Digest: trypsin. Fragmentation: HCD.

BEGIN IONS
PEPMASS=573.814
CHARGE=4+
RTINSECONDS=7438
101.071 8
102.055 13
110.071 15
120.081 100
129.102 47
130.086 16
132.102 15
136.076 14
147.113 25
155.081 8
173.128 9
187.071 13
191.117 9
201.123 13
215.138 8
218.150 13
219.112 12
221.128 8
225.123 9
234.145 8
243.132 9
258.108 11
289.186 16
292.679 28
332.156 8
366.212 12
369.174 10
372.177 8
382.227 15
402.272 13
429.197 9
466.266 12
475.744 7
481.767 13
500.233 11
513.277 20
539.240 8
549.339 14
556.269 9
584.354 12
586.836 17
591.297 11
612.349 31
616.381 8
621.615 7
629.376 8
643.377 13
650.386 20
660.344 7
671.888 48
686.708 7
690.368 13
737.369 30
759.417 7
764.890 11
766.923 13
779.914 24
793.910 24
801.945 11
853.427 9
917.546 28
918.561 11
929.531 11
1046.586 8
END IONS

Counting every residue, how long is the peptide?
Length: 20 residues.

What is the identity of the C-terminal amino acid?
Lysine (K)

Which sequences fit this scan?
GNLRVREHPLLGPYVEDLSK
Conf.: 0.99

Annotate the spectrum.
671.89 (b12(2+)); 129.10 (y1-18); 147.11 (y1); 586.84 (b10(2+)); 130.09 (y1-17); 110.07 (immonium H); 136.08 (immonium Y); 481.77 (b8(2+)); 690.37 (y6); 643.38 (b11(2+)); 102.06 (immonium E); 801.95 (b14(2+)); 591.30 (y5); 853.43 (y7); 234.15 (y2); 475.74 (y8(2+))

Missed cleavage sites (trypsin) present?
2 missed, following R4 and R6.